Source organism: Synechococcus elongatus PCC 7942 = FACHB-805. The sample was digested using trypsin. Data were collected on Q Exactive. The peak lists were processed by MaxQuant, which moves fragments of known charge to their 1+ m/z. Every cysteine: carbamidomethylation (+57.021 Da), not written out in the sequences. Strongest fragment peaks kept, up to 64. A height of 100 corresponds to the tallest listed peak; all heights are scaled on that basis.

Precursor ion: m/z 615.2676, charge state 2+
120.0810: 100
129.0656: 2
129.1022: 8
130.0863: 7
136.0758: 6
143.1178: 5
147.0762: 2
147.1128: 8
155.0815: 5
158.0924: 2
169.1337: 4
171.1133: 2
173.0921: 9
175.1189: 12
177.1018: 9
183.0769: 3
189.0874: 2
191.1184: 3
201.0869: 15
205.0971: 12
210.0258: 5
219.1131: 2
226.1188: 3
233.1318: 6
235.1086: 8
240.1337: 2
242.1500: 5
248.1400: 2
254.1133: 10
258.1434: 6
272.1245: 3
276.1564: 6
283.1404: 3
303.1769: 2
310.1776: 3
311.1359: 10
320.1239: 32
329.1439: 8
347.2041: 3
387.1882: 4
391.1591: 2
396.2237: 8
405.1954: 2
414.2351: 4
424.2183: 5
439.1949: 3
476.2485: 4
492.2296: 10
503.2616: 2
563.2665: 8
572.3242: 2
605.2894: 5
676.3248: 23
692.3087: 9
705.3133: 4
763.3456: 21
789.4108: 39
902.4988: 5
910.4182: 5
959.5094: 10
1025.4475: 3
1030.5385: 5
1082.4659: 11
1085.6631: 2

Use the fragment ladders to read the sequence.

Precursor record: m/z 615.2676 | charge 2+ | neutral mass 1228.521 Da.

y ions, from the C-terminus, starting at water plus a proton (19.018):
y1 147.1128: +128.0950 = K
y2 276.1564: +129.0436 = E
y3 405.1954: +129.0390 = possibly E
y4 492.2296: +87.0342 = S
y5 563.2665: +71.0369 = A
y6 692.3087: +129.0422 = E
y7 763.3456: +71.0369 = A
y8 910.4182: +147.0726 = F
y9 1025.4475: +115.0293 = D
y10 1082.4659: +57.0184 = G
Interval from the last y ion to the full peptide (MH+): 147.06 = F

From the N-terminus, the b series, with one proton (1.007) as its origin:
b2 205.0971: +204.0898 = a gap consistent with F + G
b3 320.1239: +115.0268 = D

Combined: FGDFAEAS[129.0390 Da]EK. These steps give only the mass of each gap.

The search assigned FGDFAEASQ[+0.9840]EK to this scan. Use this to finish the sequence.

Q[+0.9840] accounts for the 129.0390 gap (calc. 129.043).
Peptide mass: 1228.525 Da (calculated).

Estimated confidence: 99%
Fragment assignments:
147.1128,y1
276.1564,y2
405.1954,y3
492.2296,y4
563.2665,y5
692.3087,y6
763.3456,y7
910.4182,y8
1025.4475,y9
1082.4659,y10
205.0971,b2
320.1239,b3
129.1022,y1-H2O
130.0863,y1-NH3
258.1434,y2-H2O
387.1882,y3-H2O
177.1018,a2
173.0921,int. AE-CO
183.0769,int. AE-H2O
191.1184,int. FA-CO
201.0869,int. AE
219.1131,int. FA
254.1133,int. AEA-H2O
272.1245,int. AEA
391.1591,int. GDFA
120.0810,imm. F